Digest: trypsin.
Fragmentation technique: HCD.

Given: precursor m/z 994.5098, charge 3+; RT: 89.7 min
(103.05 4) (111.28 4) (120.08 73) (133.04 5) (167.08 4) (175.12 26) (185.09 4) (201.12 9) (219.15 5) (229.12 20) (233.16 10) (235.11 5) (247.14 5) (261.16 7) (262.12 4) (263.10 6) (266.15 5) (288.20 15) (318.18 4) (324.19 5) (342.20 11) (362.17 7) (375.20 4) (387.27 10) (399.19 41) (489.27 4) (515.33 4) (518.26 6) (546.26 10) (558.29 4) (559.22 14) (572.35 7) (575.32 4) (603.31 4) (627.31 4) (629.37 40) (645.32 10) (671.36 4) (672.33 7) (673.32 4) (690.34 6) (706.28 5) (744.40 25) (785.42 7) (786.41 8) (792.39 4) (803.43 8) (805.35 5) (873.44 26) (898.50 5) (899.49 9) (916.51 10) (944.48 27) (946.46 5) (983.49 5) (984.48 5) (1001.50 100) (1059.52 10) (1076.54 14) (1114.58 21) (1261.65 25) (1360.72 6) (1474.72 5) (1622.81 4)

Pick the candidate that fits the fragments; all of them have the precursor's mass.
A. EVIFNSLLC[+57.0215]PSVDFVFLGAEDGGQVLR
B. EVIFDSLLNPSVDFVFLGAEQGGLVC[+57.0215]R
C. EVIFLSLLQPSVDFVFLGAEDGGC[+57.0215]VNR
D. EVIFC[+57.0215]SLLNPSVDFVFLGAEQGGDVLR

It's A: EVIFNSLLC[+57.0215]PSVDFVFLGAEDGGQVLR.

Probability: 99%
Ions assigned:
m/z 120.08: immonium F
m/z 133.04: immonium C(cam)
m/z 167.08: internal PS-H2O
m/z 175.12: y1
m/z 185.09: internal PS
m/z 201.12: a2
m/z 219.15: internal FV-CO
m/z 229.12: b2
m/z 233.16: internal IF-CO
m/z 235.11: internal DF-CO
m/z 247.14: internal FV
m/z 261.16: internal IF
m/z 262.12: internal FN
m/z 263.10: internal DF
m/z 288.20: y2
m/z 318.18: internal FLG
m/z 324.19: b3-H2O
m/z 342.20: b3
m/z 362.17: internal VDF
m/z 375.20: internal IFN
m/z 387.27: y3
m/z 399.19: internal PSVD
m/z 489.27: b4
m/z 515.33: y4
m/z 546.26: internal PSVDF
m/z 572.35: y5
m/z 575.32: a5
m/z 603.31: b5
m/z 629.37: y6
m/z 645.32: internal PSVDFV
m/z 672.33: b6-H2O
m/z 673.32: b6-NH3
m/z 690.34: b6
m/z 744.40: y7
m/z 785.42: b7-H2O
m/z 786.41: b7-NH3
m/z 803.43: b7
m/z 873.44: y8
m/z 898.50: b8-H2O
m/z 899.49: b8-NH3
m/z 916.51: b8
m/z 944.48: y9
m/z 983.49: y10-H2O
m/z 984.48: y10-NH3
m/z 1001.50: y10
m/z 1059.52: b9-NH3
m/z 1076.54: b9
m/z 1114.58: y11
m/z 1261.65: y12
m/z 1360.72: y13
m/z 1474.72: b13
m/z 1622.81: y15